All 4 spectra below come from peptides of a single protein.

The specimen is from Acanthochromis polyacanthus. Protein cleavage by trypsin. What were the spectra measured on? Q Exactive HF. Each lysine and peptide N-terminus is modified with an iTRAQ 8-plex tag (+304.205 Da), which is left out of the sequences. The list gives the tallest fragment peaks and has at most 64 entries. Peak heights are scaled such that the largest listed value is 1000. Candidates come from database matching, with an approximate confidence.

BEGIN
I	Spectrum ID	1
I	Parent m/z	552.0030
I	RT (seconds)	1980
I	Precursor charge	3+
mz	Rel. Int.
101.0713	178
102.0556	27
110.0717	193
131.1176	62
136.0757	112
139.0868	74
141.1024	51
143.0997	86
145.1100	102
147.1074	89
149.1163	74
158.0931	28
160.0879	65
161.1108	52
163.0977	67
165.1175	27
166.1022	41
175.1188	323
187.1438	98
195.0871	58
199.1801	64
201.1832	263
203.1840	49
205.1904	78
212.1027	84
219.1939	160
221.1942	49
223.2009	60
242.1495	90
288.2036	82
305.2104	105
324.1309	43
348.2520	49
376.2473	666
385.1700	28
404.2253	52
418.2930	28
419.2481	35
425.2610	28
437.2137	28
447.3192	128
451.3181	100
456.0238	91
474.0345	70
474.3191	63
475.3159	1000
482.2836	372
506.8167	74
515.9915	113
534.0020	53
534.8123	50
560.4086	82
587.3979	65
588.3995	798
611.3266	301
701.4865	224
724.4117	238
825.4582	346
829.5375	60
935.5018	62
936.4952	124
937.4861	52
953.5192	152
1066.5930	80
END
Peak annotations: 101.0713 imm(Q), 102.0556 imm(E), 110.0717 imm(H), 158.0931 y1-NH3, 175.1188 y1, 195.0871 int GH, 242.1495 int LQ, 288.2036 y2, 305.2104 tag ion, 324.1309 int EGH, 348.2520 a1, 376.2473 b1, 404.2253 y7-H2O++, 425.2610 y3, 437.2137 int LEGH, 447.3192 a2, 475.3159 b2, 482.2836 y4, 560.4086 a3, 588.3995 b3, 611.3266 y5, 701.4865 b4, 724.4117 y6, 825.4582 y7, 829.5375 b5, 935.5018 y8-H2O, 936.4952 y8-NH3, 953.5192 y8, 1066.5930 y9
Best match: AVLLQTLEGHLR (confidence 0.99)

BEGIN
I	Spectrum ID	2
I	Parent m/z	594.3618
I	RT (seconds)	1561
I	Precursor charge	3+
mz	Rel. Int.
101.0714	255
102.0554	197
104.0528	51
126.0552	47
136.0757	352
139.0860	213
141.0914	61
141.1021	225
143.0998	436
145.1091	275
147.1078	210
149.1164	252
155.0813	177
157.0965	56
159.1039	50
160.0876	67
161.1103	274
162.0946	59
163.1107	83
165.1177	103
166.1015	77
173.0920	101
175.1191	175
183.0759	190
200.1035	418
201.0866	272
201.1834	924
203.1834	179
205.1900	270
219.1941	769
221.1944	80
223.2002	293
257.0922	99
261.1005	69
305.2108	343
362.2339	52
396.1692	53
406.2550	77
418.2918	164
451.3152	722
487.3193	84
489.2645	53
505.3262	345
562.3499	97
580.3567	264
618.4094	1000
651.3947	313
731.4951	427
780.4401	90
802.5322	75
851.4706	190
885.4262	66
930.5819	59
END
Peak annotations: 101.0714 imm(Q), 102.0554 imm(E), 305.2108 tag ion, 406.2550 b1, 451.3152 y1, 487.3193 b2-H2O, 505.3262 b2, 562.3499 y2-H2O, 580.3567 y2, 618.4094 b3, 651.3947 y3, 731.4951 b4, 780.4401 y4, 802.5322 b5, 851.4706 y5, 930.5819 b6
Best match: TVLIAQAEAEK (confidence 0.90)

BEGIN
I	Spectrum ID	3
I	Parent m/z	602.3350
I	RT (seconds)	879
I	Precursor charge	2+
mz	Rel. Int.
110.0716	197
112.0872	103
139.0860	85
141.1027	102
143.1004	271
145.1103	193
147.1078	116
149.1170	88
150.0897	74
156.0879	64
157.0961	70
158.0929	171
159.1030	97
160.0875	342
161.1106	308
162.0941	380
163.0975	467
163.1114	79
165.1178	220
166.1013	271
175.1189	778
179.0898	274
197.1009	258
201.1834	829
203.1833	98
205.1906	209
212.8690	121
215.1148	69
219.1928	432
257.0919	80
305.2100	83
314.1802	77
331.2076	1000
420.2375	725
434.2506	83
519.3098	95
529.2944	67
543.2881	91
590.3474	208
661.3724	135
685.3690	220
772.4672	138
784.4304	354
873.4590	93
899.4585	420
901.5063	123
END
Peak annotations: 112.0872 imm(R-NH3), 158.0929 y1-NH3, 175.1189 y1, 215.1148 y2-NH3, 305.2100 tag ion, 314.1802 y3-NH3, 331.2076 y3, 420.2375 b1, 519.3098 b2, 543.2881 y5, 590.3474 b3, 661.3724 b4, 685.3690 y7, 784.4304 y8, 873.4590 b6
Best match: DVAAPDVGR (confidence 0.99)

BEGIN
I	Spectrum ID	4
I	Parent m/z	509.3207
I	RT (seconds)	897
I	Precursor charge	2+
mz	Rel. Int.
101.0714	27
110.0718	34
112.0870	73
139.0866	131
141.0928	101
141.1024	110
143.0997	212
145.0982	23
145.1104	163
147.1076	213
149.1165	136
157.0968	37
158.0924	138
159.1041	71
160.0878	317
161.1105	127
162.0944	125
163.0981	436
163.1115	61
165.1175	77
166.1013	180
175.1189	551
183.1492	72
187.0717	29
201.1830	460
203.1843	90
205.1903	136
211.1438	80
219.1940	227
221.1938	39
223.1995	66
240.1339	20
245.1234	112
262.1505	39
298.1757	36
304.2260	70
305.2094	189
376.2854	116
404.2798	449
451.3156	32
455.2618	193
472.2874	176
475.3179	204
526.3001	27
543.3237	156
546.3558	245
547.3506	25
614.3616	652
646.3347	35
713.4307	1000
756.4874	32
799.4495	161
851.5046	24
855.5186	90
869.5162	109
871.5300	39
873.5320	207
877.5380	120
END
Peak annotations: 112.0870 imm(R-NH3), 158.0924 y1-NH3, 175.1189 y1, 240.1339 int AAP, 245.1234 y2-NH3, 262.1505 y2, 298.1757 int PLS, 376.2854 a1, 404.2798 b1, 455.2618 y4-NH3, 472.2874 y4, 475.3179 b2, 526.3001 y5-NH3, 543.3237 y5, 546.3558 b3, 614.3616 y6, 756.4874 b5
Best match: VAAPLSR (confidence 0.98)

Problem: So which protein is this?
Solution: Flotillin (A0A3Q1G5G1).

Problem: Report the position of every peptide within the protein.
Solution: AVLLQTLEGHLR (24-35), DVAAPDVGR (59-67), TVLIAQAEAEK (231-241), VAAPLSR (294-300).

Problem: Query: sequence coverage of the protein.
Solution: 39 of 355 residues (11%).